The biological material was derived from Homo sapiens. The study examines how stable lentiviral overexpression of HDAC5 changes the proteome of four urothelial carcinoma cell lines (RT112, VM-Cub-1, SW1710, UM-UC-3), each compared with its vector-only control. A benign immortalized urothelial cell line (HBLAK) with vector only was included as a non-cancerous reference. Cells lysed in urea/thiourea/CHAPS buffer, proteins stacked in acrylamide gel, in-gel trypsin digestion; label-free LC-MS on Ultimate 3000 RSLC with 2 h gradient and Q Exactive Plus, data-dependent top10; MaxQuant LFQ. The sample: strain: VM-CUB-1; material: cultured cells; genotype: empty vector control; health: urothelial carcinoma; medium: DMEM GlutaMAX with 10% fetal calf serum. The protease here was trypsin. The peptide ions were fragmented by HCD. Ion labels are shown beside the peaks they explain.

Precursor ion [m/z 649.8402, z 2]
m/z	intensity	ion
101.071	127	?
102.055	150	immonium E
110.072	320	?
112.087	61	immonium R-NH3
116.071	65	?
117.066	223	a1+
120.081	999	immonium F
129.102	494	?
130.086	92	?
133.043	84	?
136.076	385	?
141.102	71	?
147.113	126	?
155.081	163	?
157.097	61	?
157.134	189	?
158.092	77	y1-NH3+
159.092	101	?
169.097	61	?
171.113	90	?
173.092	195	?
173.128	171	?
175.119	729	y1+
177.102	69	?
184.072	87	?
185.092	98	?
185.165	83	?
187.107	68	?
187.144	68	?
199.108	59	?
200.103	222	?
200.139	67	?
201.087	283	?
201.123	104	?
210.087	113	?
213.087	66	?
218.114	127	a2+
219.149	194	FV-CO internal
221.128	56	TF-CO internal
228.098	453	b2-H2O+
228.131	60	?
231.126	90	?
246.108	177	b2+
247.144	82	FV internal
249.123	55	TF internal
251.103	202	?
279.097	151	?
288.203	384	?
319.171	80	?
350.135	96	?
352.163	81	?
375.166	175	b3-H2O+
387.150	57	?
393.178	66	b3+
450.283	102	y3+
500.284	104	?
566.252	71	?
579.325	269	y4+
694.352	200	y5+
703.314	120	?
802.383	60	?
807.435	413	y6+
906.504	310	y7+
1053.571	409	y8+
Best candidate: [+57.0215]-STFVLDEFKR
Confidence: 0.65
Other possibilities: something unlisted, probability 0.35
Measured neutral mass: 1297.666 Da